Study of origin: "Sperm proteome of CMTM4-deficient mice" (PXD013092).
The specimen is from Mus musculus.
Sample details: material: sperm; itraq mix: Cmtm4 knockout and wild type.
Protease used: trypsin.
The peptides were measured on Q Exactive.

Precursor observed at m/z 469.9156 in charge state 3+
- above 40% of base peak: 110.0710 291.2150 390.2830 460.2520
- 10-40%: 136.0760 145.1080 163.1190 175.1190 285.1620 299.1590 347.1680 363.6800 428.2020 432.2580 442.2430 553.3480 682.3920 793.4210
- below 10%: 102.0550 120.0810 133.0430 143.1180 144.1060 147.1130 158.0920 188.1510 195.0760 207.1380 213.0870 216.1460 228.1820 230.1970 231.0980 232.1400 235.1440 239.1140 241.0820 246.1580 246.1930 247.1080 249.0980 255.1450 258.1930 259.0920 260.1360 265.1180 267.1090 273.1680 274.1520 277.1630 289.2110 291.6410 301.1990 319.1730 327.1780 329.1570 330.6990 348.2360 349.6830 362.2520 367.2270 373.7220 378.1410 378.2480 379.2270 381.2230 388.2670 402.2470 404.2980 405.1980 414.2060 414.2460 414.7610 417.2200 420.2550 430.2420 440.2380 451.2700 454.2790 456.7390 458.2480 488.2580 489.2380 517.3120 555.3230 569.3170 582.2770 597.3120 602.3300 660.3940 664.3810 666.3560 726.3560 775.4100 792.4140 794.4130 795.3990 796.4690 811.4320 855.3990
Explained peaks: 291.2150 y1 +K(itraq4), 390.2830 y2 +V, 553.3480 y3 +Y, 682.3920 y4 +E, 811.4320 y5 +E, 260.1360 b1 +(itraq4)-D, 347.1680 b2 +S, 460.2520 b3 +L, 597.3120 b4 +H, 299.1590 b4^2, 726.3560 b5 +E, 363.6800 b5^2, 855.3990 b6 +E, 428.2020 b6^2, 664.3810 y4-H2O, 793.4210 y5-H2O, 794.4130 y5-NH3, 329.1570 b2-H2O, 442.2430 b3-H2O, 232.1400 a1, 319.1730 a2, 432.2580 a3, 569.3170 a4, 231.0980 EE-CO internal, 239.1140 HE-CO internal, 241.0820 EE-H2O internal, 249.0980 HE-H2O internal, 259.0920 EE internal, 267.1090 HE internal, 102.0550 imm(E), 110.0710 imm(H), 136.0760 imm(Y), 145.1080 tag ion
Rank 1: (itraq4)-DSLHEEYVK(itraq4)
Probability: 99%
Could also be: n/a
Mods: an iTRAQ 4-plex tag on the N-terminus and an iTRAQ 4-plex tag on K9
Chemical formula: C57[13C]6H98N14[15N]2O20
Precursor mass error: -2.5 ppm
Share of listed intensity explained: 71%
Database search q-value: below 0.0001
From protein: Disintegrin and metalloproteinase domain-containing protein 1b (Adam1b, Q8R534)
Measured neutral mass: 1406.725 Da
Order not shown by the fragments: none